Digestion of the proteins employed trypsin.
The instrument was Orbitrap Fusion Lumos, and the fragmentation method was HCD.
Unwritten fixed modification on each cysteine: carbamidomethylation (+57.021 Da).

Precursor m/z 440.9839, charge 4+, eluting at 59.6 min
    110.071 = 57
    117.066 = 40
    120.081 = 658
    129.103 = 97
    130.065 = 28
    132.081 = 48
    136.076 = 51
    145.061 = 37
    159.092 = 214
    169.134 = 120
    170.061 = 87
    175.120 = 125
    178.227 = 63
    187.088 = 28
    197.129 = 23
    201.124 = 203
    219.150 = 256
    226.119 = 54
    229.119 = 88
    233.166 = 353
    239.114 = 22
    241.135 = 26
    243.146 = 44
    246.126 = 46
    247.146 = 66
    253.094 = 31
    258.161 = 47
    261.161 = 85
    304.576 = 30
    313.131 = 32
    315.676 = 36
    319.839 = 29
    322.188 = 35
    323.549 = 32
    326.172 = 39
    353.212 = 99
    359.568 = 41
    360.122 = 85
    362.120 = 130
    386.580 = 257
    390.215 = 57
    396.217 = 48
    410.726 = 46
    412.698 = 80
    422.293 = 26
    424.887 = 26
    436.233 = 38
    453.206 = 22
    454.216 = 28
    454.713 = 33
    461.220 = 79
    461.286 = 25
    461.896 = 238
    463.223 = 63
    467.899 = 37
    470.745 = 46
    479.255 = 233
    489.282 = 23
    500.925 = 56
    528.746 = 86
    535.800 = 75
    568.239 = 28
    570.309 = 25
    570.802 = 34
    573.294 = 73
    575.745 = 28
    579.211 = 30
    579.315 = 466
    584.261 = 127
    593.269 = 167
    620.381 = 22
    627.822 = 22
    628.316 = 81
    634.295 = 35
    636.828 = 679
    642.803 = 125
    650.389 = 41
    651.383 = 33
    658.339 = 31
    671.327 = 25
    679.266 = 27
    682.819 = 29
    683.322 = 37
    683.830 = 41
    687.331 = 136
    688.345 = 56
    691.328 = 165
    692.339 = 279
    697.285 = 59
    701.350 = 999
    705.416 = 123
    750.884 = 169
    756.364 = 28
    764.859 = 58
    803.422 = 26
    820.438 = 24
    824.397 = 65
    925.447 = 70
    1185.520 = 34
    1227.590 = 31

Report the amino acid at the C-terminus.
Arginine (R).

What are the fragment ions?
175.120 y1 +R; 705.416 y5; 353.212 y5++; 820.438 y6 +D; 410.726 y6++; 479.255 y7++ +H; 319.839 y7+++; 535.800 y8++ +I; 579.315 y9++ +S; 636.828 y10++ +D; 424.887 y10+++; 701.350 y11++ +E; 467.899 y11+++; 750.884 y12++ +V; 500.925 y12+++; 261.161 b2 +LF; 691.328 b6; 803.422 y6-NH3; 470.745 y7-NH3++; 570.309 y9-H2O++; 570.802 y9-NH3++; 627.822 y10-H2O++; 628.316 y10-NH3++; 692.339 y11-H2O++; 233.166 a2; 201.124 internal SI; 219.150 internal FV-CO; 229.119 internal VE; 247.146 internal FV; 253.094 internal HD; 110.071 imm. H; 120.081 imm. F

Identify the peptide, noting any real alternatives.
LFVEDSIHDQFVRR
Estimated probability: 99%
Probably co-isolated: GSWVNKFPVEMTHNHNFR, 5+, precursor 440.82. Ions: 145.061 b2; 322.188 y2; 436.233 y3; 573.294 y4; 687.331 y5; 824.397 y6; 925.447 y7; 1185.520 y9